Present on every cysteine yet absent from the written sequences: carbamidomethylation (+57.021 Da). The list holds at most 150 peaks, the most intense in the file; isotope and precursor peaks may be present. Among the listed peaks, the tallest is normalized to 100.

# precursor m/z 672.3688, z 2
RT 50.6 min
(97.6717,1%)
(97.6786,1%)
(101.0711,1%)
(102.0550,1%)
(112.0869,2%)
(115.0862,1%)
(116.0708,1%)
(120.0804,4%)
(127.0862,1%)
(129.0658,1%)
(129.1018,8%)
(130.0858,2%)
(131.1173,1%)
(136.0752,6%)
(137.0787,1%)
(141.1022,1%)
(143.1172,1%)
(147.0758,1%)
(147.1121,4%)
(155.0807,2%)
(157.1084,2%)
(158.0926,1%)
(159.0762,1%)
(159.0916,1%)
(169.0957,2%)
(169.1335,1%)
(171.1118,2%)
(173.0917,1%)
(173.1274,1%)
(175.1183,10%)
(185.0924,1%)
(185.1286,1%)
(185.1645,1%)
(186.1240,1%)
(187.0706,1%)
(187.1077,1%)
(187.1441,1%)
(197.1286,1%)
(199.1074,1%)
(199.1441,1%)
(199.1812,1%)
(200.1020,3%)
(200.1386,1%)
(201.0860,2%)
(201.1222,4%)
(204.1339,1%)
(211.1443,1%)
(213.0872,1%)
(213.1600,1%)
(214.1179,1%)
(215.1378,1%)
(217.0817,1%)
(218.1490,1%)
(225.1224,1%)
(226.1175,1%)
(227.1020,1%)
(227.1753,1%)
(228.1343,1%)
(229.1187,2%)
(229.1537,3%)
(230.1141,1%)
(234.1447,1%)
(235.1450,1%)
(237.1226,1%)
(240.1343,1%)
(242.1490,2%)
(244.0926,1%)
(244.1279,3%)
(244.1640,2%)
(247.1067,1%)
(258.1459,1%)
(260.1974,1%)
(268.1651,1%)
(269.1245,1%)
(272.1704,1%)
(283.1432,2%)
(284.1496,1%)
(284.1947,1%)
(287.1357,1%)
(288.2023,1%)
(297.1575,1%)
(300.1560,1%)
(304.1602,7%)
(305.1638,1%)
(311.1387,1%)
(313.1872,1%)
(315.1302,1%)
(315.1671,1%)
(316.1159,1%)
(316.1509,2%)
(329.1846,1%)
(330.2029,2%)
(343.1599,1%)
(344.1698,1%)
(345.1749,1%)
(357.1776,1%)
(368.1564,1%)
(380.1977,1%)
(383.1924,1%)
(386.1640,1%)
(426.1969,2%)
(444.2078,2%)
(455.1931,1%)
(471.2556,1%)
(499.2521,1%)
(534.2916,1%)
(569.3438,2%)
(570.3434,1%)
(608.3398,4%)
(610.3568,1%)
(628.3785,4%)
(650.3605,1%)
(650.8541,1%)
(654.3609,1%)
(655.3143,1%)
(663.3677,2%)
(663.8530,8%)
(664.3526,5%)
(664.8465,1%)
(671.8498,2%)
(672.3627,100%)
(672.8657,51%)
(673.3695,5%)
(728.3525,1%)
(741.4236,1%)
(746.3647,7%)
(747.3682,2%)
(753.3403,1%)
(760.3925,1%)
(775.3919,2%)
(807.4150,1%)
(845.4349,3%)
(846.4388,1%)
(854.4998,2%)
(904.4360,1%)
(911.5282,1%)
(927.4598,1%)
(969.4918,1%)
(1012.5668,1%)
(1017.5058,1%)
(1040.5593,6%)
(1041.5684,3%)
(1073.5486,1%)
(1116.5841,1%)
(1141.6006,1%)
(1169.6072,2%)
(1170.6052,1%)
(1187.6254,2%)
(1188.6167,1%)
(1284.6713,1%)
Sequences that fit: {"RAVLEATLGEER": "almost certain, 99%"}
Theoretical neutral mass: 1342.7205 Da; Mass error: +1.9 ppm; Backbone bonds with an ion: 10 of 11; Neutral mass: 1342.723 Da
Labelled peaks:
102.0550 immonium E
112.0869 immonium R-NH3
157.1084 y1-H2O+
158.0926 y1-NH3+
175.1183 y1+
284.1947 AVL internal
287.1357 y2-NH3+
300.1560 LGE internal
304.1602 y2+
305.1638 y2+ isotope
344.1698 y6-NH3++
444.2078 y8-NH3++
569.3438 b5+
570.3434 b5+ isotope
663.3677 precursor-H2O++
663.8530 precursor-NH3++
664.3526 precursor-NH3++ isotope
672.3627 precursor++
672.8657 precursor++ isotope
673.3695 precursor++ 2nd isotope
741.4236 b7+
775.3919 y7+
854.4998 b8+
904.4360 y8+
911.5282 b9+
1017.5058 y9+
1040.5593 b10+
1041.5684 b10+ isotope
1116.5841 y10+
1169.6072 b11+
1170.6052 b11+ isotope
1187.6254 y11+

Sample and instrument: The digesting enzyme was trypsin. How were the spectra acquired? On Q Exactive Plus, using HCD.